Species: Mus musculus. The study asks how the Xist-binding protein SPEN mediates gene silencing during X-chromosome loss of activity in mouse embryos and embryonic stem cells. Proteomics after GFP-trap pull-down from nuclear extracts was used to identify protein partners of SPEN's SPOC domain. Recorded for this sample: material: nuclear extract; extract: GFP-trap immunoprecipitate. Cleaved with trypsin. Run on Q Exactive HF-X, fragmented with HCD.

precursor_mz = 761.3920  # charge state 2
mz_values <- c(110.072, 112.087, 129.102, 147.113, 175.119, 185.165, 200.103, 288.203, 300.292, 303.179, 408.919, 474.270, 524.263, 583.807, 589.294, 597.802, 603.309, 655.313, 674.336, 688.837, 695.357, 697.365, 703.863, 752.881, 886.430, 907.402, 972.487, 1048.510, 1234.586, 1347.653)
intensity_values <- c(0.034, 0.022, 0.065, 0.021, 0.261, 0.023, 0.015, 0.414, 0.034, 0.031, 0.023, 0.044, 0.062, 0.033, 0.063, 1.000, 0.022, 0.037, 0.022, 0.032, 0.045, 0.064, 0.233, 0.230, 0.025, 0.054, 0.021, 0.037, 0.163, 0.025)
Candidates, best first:
- VIDGPHSGREGEIR, 90%
Formula: C63H104N22O22 | Share of listed intensity explained: 77% | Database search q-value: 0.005 | From protein: Transcription elongation factor SPT5 (Supt5h, O55201) | Residues: 600-613 | Stretches of unproven order: V1-I2, G4-R9, G11-E12
Peak identities:
- 110.072: H immonium
- 112.087: R-NH3 immonium
- 175.119: y1
- 185.165: a2
- 288.203: y2
- 474.270: y4
- 589.294: y11-NH3++
- 597.802: y11++
- 603.309: y5
- 655.313: y12++
- 674.336: b13++
- 752.881: prec-NH3++
- 886.430: y8-NH3
- 1048.510: b10
- 1234.586: b12
- 1347.653: b13